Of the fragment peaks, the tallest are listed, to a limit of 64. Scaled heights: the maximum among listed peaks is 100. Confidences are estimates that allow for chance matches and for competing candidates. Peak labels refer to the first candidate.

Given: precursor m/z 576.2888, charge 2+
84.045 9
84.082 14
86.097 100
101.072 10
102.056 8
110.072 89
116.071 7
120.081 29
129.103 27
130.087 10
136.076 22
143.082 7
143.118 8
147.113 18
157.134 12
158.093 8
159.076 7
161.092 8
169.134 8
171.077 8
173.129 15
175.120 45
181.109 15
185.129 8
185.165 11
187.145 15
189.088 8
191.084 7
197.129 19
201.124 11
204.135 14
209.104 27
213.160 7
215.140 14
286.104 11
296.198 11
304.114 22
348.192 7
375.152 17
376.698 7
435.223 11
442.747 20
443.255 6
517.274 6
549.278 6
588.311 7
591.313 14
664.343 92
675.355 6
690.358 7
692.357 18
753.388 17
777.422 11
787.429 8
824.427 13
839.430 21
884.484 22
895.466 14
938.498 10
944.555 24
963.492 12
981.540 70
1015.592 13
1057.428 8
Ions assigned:
175.120	y1
664.343	y6
777.422	y7
963.492	y9
189.088	b2
304.114	b3
375.152	b4
158.093	y1-NH3
549.278	y5-H2O
171.077	b2-H2O
286.104	b3-H2O
161.092	a2
86.097	immonium L/I
120.081	immonium F
Putative IDs: {"STDALPFSSAR": "99%"}
Modified residues: none; Calculated mass: 1150.5619 Da; Explained intensity: 33%; Cleavages seen: 5 of 10; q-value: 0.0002; Source protein: P-type Ca2+ transporter (yloB, A0ABY3Z045); Organism: Streptomyces rimosus; Observed mass: 1150.563 Da

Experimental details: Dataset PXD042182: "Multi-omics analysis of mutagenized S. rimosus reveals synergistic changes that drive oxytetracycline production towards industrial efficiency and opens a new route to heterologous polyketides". Derived from Streptomyces rimosus subsp. rimosus. Conditions of this sample: material: cells. Digested with trypsin. Spectrometer: Q Exactive HF. The peak lists were processed by MaxQuant, which moves fragments of known charge to their 1+ m/z.